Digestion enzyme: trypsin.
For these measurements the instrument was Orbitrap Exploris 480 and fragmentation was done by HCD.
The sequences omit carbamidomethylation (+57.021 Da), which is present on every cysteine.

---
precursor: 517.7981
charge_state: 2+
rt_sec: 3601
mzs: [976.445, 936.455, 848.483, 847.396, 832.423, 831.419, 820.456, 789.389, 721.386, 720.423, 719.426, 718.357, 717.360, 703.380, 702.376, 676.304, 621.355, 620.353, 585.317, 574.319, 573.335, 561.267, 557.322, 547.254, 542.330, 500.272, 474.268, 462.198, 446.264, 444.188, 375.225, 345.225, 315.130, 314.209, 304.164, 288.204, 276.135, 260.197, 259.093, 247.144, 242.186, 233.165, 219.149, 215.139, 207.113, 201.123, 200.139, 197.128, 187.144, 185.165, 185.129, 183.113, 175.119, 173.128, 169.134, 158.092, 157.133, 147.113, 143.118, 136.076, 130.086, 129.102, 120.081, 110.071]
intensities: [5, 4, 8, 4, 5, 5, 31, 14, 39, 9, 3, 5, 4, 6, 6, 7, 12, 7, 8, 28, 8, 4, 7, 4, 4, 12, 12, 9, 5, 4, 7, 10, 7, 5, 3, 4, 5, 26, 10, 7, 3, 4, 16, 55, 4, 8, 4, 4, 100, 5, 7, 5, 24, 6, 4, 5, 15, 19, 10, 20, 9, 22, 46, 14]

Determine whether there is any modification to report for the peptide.
No modifications to list.

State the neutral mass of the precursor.
1033.582 Da, from (m/z − 1.00728) × 2.

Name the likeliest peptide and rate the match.
TLVFGAADLK (prob. 0.99)

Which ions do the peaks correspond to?
147.113: y1+
260.197: y2+
375.225: y3+
446.264: y4+
574.319: y6+
721.386: y7+
820.456: y8+
215.139: b2+
314.209: b3+
129.102: y1-H2O+
130.086: y1-NH3+
242.186: y2-H2O+
500.272: y5-NH3+
703.380: y7-H2O+
197.128: b2-H2O+
187.144: a2+
219.149: internal VF-CO
247.144: internal VF
276.135: internal FGA
304.164: internal VFG
315.130: internal GAAD
120.081: immonium F
Likely co-fragmented peptide: MRPSIMEEVEGLR/3 at m/z 516.26, with y1+ 175.119, y2+ 288.204, y3+ 345.225, y4+ 474.268, y5+ 573.335, b5+ 585.317, y6+ 702.376, y7+ 831.419